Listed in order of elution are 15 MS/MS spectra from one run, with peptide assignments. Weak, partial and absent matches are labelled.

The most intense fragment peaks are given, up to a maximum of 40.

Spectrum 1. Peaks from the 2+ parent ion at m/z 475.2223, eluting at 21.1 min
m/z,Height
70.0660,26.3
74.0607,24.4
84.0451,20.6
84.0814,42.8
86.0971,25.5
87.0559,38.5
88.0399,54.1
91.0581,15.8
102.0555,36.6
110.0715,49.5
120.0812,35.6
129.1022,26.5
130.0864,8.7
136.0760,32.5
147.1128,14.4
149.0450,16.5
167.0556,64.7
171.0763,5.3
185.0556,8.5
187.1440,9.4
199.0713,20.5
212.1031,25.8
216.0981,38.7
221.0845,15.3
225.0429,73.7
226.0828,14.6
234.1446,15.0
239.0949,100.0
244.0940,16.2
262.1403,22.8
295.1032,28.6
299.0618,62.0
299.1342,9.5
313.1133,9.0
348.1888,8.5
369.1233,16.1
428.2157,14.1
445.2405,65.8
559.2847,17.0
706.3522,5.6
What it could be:
#1 NEFNPNSK	99%
Residues the ladder does not order: N1-E2
Fragment matches: y1 (147.1128), y2 (234.1446), y3 (348.1888), y4 (445.2405), y5 (559.2847), y6 (706.3522), b2 (244.0940), y1-H2O (129.1022), y1-NH3 (130.0864), y4-NH3 (428.2157), b2-H2O (226.0828), a1 (87.0559), a2 (216.0981), internal-PNS (299.1342), immonium P (70.0660), immonium E-H2O (84.0451), immonium K-NH3 (84.0814), immonium E (102.0555), immonium F (120.0812)

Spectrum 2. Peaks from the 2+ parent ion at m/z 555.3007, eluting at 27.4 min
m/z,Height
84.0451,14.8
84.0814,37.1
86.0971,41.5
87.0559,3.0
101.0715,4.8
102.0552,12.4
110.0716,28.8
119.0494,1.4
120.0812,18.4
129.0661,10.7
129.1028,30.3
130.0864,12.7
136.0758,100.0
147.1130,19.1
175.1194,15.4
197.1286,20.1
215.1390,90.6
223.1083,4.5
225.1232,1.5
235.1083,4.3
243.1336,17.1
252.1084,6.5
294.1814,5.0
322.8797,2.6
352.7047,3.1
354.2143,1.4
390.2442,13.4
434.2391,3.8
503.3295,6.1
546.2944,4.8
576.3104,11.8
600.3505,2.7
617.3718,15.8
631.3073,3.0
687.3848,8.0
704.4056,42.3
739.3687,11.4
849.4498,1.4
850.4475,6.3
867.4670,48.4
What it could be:
#1 EIYSNISRK	99%
Residues the ladder does not order: E1-I2, S7-R8
Fragment matches: y1 (147.1130), y3 (390.2442), y4 (503.3295), y5 (617.3718), y6 (704.4056), y6 2+ (352.7047), y7 (867.4670), y7 2+ (434.2391), b2 (243.1336), y1-H2O (129.1028), y1-NH3 (130.0864), y5-NH3 (600.3505), y6-NH3 (687.3848), y7-H2O (849.4498), y7-NH3 (850.4475), b2-H2O (225.1232), a1 (102.0552), a2 (215.1390), prec-H2O 2+ (546.2944), immonium E-H2O (84.0451), immonium K-NH3 (84.0814), immonium L/I (86.0971), immonium N (87.0559), immonium Y (136.0758)

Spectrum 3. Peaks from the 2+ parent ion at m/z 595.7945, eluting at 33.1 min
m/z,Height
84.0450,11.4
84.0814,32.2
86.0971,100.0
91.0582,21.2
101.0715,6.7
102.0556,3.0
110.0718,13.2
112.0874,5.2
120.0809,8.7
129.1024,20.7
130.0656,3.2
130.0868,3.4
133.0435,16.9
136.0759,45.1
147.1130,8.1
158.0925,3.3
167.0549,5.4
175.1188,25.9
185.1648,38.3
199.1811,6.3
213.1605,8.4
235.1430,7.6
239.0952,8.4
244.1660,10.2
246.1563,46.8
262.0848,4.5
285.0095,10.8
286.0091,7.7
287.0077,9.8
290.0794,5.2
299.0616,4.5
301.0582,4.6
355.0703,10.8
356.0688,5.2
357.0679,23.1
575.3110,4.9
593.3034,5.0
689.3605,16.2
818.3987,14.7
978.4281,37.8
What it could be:
#1 IVC[+57.0215]ENTLDAR	99%
Residues the ladder does not order: I1-V2, T6-D8
Fragment matches: y1 (175.1188), y2 (246.1563), y5 (575.3110), y6 (689.3605), y7 (818.3987), y8 (978.4281), b2 (213.1605), y1-NH3 (158.0925), a2 (185.1648), internal-C[+57.0215]E-CO (262.0848), internal-C[+57.0215]E (290.0794), immonium E-H2O (84.0450), immonium L/I (86.0971), immonium E (102.0556), immonium R-NH3 (112.0874), immonium C(cam) (133.0435)

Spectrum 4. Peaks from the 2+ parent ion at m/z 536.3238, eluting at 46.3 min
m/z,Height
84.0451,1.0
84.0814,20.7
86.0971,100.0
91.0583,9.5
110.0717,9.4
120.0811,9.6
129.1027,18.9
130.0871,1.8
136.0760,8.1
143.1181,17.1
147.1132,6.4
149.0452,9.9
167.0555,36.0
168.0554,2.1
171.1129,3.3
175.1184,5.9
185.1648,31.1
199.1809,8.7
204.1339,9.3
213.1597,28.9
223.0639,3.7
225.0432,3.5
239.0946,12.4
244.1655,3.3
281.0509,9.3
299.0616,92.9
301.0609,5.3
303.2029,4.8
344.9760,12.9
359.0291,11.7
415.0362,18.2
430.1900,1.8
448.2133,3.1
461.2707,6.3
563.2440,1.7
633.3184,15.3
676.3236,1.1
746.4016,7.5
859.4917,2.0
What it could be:
#1 IVIIGDSAVGK	70%
#2 IVLIGDSAVGK	25%
Fragment matches for the leading candidate: y1 (147.1132), y2 (204.1339), y3 (303.2029), y5 (461.2707), y7 (633.3184), y8 (746.4016), y9 (859.4917), b2 (213.1597), y1-H2O (129.1027), y1-NH3 (130.0871), a2 (185.1648), immonium K-NH3 (84.0814), immonium L/I (86.0971)

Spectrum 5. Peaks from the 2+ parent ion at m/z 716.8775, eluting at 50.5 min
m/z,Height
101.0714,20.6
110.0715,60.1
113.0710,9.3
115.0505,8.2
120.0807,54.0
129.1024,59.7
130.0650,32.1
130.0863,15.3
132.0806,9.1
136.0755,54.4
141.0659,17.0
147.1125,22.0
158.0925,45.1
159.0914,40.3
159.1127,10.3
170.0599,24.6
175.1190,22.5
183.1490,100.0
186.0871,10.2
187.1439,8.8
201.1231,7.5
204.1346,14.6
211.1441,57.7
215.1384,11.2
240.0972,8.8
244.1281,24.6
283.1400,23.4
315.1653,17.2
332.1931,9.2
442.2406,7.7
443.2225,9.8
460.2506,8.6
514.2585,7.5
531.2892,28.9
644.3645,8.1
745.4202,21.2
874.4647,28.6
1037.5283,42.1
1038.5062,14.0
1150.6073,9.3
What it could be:
#1 NAPLYETLAQQGK	99%
Residues the ladder does not order: N1-A2
Fragment matches: y1 (147.1125), y2 (204.1346), y3 (332.1931), y4 (460.2506), y5 (531.2892), y6 (644.3645), y7 (745.4202), y8 (874.4647), y9 (1037.5283), y10 (1150.6073), b2 (186.0871), b3 (283.1400), y1-H2O (129.1024), y1-NH3 (130.0863), y3-NH3 (315.1653), y4-H2O (442.2406), y4-NH3 (443.2225), y5-NH3 (514.2585), a2 (158.0925), immonium Q (101.0714), immonium Y (136.0755)

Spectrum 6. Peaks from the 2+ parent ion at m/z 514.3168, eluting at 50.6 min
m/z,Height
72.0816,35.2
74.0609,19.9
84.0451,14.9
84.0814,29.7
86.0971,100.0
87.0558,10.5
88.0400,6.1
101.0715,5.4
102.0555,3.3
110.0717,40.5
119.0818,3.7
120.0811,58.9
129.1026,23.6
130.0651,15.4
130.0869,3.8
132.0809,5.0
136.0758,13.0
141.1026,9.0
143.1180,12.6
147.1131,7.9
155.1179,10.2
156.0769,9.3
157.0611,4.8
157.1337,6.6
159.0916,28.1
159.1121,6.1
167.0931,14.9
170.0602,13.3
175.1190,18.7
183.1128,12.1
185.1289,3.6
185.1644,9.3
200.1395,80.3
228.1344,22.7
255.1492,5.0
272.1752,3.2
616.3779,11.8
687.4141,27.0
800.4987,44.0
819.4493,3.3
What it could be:
#1 NILAVQTLR	95%
Residues the ladder does not order: N1-I2, V5-L8
Fragment matches: y1 (175.1190), y5 (616.3779), y6 (687.4141), y7 (800.4987), b2 (228.1344), a1 (87.0558), a2 (200.1395), internal-LA-CO (157.1337), internal-LA (185.1289), immonium V (72.0816), immonium T (74.0609), immonium Q-NH3 (84.0451), immonium L/I (86.0971), immonium Q (101.0715)

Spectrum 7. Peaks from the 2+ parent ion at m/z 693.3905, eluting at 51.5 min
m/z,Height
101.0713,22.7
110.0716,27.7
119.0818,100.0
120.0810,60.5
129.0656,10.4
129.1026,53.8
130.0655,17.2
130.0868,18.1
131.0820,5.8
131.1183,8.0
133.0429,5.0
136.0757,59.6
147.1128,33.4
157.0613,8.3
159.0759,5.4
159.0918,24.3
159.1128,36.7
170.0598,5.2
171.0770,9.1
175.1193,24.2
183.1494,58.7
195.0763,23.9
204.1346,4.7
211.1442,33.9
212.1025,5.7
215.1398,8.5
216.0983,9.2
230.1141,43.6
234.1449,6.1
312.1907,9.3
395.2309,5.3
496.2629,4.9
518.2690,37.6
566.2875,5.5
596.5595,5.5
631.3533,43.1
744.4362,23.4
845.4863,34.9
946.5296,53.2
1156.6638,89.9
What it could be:
#1 TQPLTTIIGTNAR	99%
Residues the ladder does not order: T1-Q2, P3-L4, G9-A12
Fragment matches: y1 (175.1193), y5 (518.2690), y6 (631.3533), y7 (744.4362), y8 (845.4863), y9 (946.5296), y11 (1156.6638), b2 (230.1141), b2-H2O (212.1025), internal-PLT (312.1907), immonium Q (101.0713)

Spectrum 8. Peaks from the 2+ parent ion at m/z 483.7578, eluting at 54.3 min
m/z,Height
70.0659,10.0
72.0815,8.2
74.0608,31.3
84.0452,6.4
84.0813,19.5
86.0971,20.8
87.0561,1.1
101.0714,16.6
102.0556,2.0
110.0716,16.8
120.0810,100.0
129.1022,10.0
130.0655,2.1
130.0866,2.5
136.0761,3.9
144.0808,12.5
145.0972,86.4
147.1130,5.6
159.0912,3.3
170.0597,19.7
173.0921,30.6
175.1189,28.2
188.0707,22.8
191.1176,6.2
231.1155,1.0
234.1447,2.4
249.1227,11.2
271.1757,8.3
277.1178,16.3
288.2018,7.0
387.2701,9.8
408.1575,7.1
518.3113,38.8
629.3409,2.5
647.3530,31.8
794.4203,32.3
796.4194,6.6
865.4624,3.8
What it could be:
#1 TAFEMVIR	99%
Residues the ladder does not order: none
Fragment matches: y1 (175.1189), y2 (288.2018), y3 (387.2701), y4 (518.3113), y5 (647.3530), y6 (794.4203), y7 (865.4624), b2 (173.0921), y2-NH3 (271.1757), y5-H2O (629.3409), a1 (74.0608), a2 (145.0972), internal-MV (231.1155), internal-FE-CO (249.1227), internal-FE (277.1178), internal-FEM (408.1575), immonium V (72.0815), immonium E-H2O (84.0452), immonium L/I (86.0971), immonium E (102.0556), immonium F (120.0810)

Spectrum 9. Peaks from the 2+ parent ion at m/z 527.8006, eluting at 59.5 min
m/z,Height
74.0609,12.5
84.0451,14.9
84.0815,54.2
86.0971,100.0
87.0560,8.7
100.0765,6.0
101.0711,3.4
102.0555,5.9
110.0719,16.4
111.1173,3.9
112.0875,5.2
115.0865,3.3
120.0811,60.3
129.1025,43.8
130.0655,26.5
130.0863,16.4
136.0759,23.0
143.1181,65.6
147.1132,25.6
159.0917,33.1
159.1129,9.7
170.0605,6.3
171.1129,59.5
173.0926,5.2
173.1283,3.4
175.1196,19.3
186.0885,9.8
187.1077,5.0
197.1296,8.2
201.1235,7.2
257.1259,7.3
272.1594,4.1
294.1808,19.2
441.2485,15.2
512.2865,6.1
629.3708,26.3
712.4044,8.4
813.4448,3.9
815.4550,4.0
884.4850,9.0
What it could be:
#1 VAATSLAFFK	99%
Residues the ladder does not order: V1-A2, S5-L6
Fragment matches: y1 (147.1132), y2 (294.1808), y3 (441.2485), y4 (512.2865), y6 (712.4044), y7 (813.4448), y8 (884.4850), b2 (171.1129), y1-H2O (129.1025), y1-NH3 (130.0863), a2 (143.1181), internal-AT (173.0926), internal-SL-CO (173.1283), internal-SL (201.1235), internal-SLA (272.1594), immonium T (74.0609), immonium K-NH3 (84.0815), immonium L/I (86.0971), immonium F (120.0811)

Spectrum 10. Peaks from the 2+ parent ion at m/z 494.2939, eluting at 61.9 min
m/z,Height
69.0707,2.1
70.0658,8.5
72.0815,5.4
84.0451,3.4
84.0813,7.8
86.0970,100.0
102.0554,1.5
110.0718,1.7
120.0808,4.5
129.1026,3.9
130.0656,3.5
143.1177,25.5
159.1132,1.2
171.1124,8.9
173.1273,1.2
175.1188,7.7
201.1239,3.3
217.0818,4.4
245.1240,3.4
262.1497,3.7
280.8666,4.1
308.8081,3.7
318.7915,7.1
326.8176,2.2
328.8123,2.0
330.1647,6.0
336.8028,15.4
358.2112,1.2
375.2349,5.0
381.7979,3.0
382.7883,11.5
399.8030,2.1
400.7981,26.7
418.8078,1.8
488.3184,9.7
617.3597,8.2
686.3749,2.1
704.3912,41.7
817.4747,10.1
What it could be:
#1 GLISEIISR	99%
Residues the ladder does not order: G1-L2
Fragment matches: y1 (175.1188), y2 (262.1497), y3 (375.2349), y4 (488.3184), y5 (617.3597), y6 (704.3912), y7 (817.4747), b2 (171.1124), y2-NH3 (245.1240), y3-NH3 (358.2112), y6-H2O (686.3749), a2 (143.1177), internal-IS-CO (173.1273), internal-IS (201.1239), internal-SE (217.0818), internal-ISE (330.1647), immonium E-H2O (84.0451), immonium L/I (86.0970), immonium E (102.0554)

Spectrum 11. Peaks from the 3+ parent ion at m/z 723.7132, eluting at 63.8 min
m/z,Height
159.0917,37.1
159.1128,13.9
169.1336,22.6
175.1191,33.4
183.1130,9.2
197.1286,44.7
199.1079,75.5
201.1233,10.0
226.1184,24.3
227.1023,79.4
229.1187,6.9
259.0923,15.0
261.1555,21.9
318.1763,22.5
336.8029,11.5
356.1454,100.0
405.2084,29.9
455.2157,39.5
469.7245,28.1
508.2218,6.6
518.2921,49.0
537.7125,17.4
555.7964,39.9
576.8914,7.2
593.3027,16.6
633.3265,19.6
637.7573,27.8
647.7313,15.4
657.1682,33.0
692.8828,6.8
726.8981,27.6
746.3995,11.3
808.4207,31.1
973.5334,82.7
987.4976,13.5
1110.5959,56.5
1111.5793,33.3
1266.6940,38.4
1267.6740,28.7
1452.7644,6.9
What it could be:
#1 VPEEVYSVGVHGGIIDLSGNK	99%
Residues the ladder does not order: V1-P2, S7-V8, G9-V10, G12-I14, N20-K21
Fragment matches: y2 (261.1555), y3 (318.1763), y4 (405.2084), y5 (518.2921), y6 (633.3265), y7 (746.3995), y10 (973.5334), y11 (1110.5959), y11 2+ (555.7964), y13 (1266.6940), y15 (1452.7644), y15 2+ (726.8981), y16 2+ (808.4207), b2 (197.1286), b4 (455.2157), a2 (169.1336), internal-LS-H2O (183.1130), internal-PE-CO (199.1079), internal-LS (201.1233), internal-PE (227.1023), internal-EV (229.1187), internal-EE (259.0923), internal-PEE (356.1454)

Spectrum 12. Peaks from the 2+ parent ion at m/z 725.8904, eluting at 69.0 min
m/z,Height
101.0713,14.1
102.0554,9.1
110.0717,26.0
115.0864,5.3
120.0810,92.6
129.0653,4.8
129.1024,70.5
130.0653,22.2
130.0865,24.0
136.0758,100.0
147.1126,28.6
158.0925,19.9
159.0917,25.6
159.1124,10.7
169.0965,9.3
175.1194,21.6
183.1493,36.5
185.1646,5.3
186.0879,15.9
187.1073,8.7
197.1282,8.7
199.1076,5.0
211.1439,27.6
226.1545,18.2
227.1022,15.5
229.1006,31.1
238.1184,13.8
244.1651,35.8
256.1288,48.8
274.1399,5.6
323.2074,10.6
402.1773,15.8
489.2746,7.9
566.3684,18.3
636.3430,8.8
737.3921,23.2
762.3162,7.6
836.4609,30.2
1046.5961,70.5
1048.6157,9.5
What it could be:
#1 VSSMPIVTFSIGGR	99%
Residues the ladder does not order: V1-S2, P5-I6, S10-G13
Fragment matches: y1 (175.1194), y5 (489.2746), y6 (636.3430), y7 (737.3921), y8 (836.4609), y10 (1046.5961), b2 (187.1073), b3 (274.1399), y1-NH3 (158.0925), b2-H2O (169.0965), b3-H2O (256.1288), a2 (159.1124), immonium F (120.0810)

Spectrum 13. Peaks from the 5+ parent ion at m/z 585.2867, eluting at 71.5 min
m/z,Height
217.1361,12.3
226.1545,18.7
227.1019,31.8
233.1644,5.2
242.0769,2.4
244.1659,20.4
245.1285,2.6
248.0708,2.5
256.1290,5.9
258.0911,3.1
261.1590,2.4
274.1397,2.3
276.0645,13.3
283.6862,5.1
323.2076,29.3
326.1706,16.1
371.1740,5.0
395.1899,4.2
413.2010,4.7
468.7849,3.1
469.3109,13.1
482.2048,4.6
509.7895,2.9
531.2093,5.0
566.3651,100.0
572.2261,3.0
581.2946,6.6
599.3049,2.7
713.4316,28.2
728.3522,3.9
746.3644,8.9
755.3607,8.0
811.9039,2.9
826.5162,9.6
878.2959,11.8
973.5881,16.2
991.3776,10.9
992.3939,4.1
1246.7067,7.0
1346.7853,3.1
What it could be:
#1 DC[+57.0215]GC[+57.0215]KPC[+57.0215]IC[+57.0215]TVPEVSSVFIFPPKPK	90%
Residues the ladder does not order: D1-C2, G3-C7, C9-V14, S15-V17, P22-K23, P24-K25
Fragment matches: y2 (244.1659), y4 (469.3109), y5 (566.3651), y5 2+ (283.6862), y6 (713.4316), y7 (826.5162), y8 (973.5881), y11 (1246.7067), b2 (276.0645), b7 (878.2959), b8 (991.3776), y2-H2O (226.1545), a2 (248.0708), internal-PE (227.1019), internal-FI-CO (233.1644), internal-FP (245.1285), internal-VSS-H2O (256.1290), internal-PC[+57.0215] (258.0911), internal-FI (261.1590), internal-VSS (274.1397), internal-PPK (323.2076), internal-VPE (326.1706), internal-PC[+57.0215]I (371.1740), internal-PEVS (413.2010), internal-PEVSSV (599.3049)

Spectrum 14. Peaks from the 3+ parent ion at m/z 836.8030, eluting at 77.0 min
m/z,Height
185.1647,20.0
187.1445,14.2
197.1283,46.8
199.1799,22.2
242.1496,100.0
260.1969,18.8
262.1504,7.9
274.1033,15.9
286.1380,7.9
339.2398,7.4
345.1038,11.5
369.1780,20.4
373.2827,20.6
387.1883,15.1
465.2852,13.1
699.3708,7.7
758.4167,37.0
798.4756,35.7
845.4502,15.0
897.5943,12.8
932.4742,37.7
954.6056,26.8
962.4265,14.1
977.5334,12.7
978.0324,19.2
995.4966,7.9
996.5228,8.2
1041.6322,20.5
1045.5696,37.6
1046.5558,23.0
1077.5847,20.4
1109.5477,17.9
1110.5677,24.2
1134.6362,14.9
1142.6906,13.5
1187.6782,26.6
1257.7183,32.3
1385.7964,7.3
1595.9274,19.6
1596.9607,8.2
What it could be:
#1 AAVIGDTIGDPLKDTSGPSLNILIK	90%
Residues the ladder does not order: A1-V3, G5-D10, P11-L12, P18-I22, I24-K25
Fragment matches: y2 (260.1969), y3 (373.2827), y3 2+ (187.1445), y8 (897.5943), y9 (954.6056), y10 (1041.6322), y11 (1142.6906), y12 (1257.7183), y13 (1385.7964), y15 (1595.9274), y15 2+ (798.4756), y21 2+ (1077.5847), b3 (242.1496), internal-GDT (274.1033), internal-IGD (286.1380), internal-PLK (339.2398), internal-IGDT (387.1883)

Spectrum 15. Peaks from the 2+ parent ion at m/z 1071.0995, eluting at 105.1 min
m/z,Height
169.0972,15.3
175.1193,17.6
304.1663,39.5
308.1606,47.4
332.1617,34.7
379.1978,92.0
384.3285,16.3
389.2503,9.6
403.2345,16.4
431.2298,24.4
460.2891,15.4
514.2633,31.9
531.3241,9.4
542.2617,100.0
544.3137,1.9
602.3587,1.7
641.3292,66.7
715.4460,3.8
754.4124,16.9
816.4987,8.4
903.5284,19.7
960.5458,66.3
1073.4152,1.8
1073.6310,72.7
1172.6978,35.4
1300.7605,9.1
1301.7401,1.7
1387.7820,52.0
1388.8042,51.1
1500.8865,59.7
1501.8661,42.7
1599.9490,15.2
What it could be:
#1 [-17.0265]-QVPAYVISQVIGSTLAAATLR	99%
Residues the ladder does not order: Q1-P3, T19-L20
Fragment matches: y1 (175.1193), y3 (389.2503), y4 (460.2891), y5 (531.3241), y6 (602.3587), y7 (715.4460), y8 (816.4987), y9 (903.5284), y10 (960.5458), y11 (1073.6310), y12 (1172.6978), y13 (1300.7605), y14 (1387.7820), y15 (1500.8865), y16 (1599.9490), b3 (308.1606), b4 (379.1978), b5 (542.2617), b6 (641.3292), b7 (754.4124), a5 (514.2633), internal-PA (169.0972), internal-PAY (332.1617), internal-VPAY (431.2298), internal-PAYVI (544.3137)

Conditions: The biological material was derived from Arabidopsis thaliana. Recorded for this sample: strain: Col-0; material: roots; treatment: naphthyl acetic acid; dose: 5 µM; time: 3 days after treatment (17 days growth); medium: 0.3x Murashige and Skoog, 1% sucrose, liquid; extract: anti-GFP co-immunoprecipitation of crosslinked microsomes. The protein sample was treated with trypsin for digestion. Mass spectrometer used: Q Exactive.